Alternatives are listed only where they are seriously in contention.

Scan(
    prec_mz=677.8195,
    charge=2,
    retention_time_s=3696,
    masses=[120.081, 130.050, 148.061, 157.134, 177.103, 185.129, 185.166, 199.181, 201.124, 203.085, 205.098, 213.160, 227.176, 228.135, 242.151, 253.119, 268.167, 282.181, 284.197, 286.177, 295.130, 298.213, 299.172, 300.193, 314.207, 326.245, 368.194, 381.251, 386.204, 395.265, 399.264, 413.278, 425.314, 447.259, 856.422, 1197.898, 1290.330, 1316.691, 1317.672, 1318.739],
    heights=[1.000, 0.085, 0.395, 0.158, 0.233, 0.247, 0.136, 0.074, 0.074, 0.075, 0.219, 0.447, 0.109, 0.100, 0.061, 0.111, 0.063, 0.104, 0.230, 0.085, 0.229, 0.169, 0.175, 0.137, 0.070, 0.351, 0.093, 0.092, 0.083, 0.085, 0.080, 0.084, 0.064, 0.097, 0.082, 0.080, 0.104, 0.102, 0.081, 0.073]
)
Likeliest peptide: ALNSLDGQGFGFE, secure, 99%
PTMs: none
Calculated monoisotopic mass: 1353.6201 Da
Precursor mass error: +3.2 ppm
Matched intensity: 50%
Neutral mass: 1353.624 Da
Matched peaks:
| m/z | ion |
|---|---|
| 120.081 | imm. F |
| 130.050 | y1-H2O |
| 148.061 | y1 |
| 157.134 | a2 |
| 177.103 | int(GF-CO) |
| 185.129 | b2 |
| 201.124 | int(SL) |
| 205.098 | int(GF) |
| 228.135 | int(LN) |
| 295.130 | y2 |
| 299.172 | b3 |
| 368.194 | b4-H2O |
| 386.204 | b4 |
| 856.422 | b9 |

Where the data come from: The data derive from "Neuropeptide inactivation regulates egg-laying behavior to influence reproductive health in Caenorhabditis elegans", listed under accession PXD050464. The sample analysed here came from Caenorhabditis elegans. Experimental condition: material: whole worms (adult hermaphrodites); time: day 2 adult; extract: acidified methanol, hexane delipidated, size-exclusion >700 Da, C18 desalted (endogenous peptides). The analysis was done without digesting the sample with a protease. Tandem mass spectra were obtained on Q Exactive.